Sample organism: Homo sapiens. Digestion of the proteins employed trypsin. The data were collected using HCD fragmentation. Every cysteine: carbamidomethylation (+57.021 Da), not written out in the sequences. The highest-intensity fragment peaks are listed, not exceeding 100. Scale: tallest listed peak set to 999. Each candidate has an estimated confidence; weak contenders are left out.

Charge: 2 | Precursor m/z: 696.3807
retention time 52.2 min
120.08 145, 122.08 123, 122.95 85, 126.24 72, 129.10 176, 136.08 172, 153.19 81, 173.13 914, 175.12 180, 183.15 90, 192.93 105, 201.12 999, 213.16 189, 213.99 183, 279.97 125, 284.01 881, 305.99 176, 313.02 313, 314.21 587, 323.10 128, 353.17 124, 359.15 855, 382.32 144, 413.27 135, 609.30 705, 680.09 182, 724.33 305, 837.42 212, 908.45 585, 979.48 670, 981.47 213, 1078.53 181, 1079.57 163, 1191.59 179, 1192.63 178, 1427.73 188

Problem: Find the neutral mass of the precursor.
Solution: Neutral mass: 1390.747 Da; formula: (m/z − 1.00728) × 2.

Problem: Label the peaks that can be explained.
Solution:
ion	m/z
y1	175.12
y5	609.30
y6	724.33
y7	837.42
y8	908.45
y9	979.48
b2	201.12
b3	314.21
b4	413.27
a2	173.13
internal-VI	213.16
imm. F	120.08

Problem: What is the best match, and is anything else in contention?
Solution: TVIVAALDGTFQ(+0.98)R
Certainty: 99%
Close rivals: none

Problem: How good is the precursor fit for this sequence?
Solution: A theoretical m/z of 696.3801 puts the error at +0.9 ppm.

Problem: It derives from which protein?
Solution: Thymidine kinase, cytosolic (TK1, P04183), residues 118 to 130.

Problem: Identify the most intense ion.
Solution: m/z 201.12 is identified as b2, representing the first 2 residues (TV), charge 1+.

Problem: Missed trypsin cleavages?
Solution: The peptide contains none.